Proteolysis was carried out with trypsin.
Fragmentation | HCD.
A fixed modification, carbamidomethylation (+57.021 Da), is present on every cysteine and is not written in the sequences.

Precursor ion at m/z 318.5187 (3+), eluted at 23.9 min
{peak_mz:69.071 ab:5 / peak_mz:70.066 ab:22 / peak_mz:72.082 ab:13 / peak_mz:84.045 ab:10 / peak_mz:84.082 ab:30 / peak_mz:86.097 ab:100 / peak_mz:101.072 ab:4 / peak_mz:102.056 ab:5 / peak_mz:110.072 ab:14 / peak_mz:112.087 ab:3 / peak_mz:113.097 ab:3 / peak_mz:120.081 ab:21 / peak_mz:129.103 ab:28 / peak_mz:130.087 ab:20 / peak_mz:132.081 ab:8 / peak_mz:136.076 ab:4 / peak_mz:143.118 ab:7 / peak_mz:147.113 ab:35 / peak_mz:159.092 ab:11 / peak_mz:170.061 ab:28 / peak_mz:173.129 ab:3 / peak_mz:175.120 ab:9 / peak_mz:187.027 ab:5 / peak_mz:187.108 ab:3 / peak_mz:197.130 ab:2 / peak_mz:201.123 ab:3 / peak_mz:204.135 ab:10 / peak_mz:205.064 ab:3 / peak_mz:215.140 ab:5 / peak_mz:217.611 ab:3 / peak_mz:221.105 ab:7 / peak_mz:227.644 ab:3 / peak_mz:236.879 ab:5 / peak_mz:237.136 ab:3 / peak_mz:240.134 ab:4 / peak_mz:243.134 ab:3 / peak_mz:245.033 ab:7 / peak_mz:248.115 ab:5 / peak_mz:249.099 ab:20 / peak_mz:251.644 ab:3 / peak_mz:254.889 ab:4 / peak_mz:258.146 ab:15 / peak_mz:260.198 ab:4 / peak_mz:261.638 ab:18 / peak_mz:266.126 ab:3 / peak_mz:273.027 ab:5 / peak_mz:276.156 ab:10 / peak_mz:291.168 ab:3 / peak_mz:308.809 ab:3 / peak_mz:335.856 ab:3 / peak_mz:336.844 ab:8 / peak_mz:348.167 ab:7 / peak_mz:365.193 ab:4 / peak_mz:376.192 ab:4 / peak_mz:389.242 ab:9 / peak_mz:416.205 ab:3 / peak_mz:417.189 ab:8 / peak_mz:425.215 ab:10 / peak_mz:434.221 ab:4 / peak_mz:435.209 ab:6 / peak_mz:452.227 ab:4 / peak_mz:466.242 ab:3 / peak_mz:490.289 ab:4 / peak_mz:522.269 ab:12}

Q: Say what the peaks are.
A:
- 147.113: y1 +K
- 276.156: y2 +E
- 389.242: y3 +I
- 266.126: b2 +QH
- 365.193: b3 +V
- 452.227: b4 +S
- 129.103: y1-H2O
- 130.087: y1-NH3
- 258.146: y2-H2O
- 248.115: b2-H2O
- 249.099: b2-NH3
- 348.167: b3-NH3
- 434.221: b4-H2O
- 217.611: b4-H2O(2+)
- 101.072: a1
- 173.129: internal SI-CO
- 187.108: internal VS
- 201.123: internal SI
- 215.140: internal IE-CO
- 237.136: internal HV
- 243.134: internal IE
- 72.082: V immonium
- 84.045: E-H2O immonium
- 84.082: K-NH3 immonium
- 86.097: L/I immonium
- 102.056: E immonium
- 110.072: H immonium

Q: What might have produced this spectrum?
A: QHVSIIEK - 99%

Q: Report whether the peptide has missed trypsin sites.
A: Count: 0.

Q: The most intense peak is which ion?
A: m/z 86.097: L/I immonium, the immonium ion of leucine or isoleucine.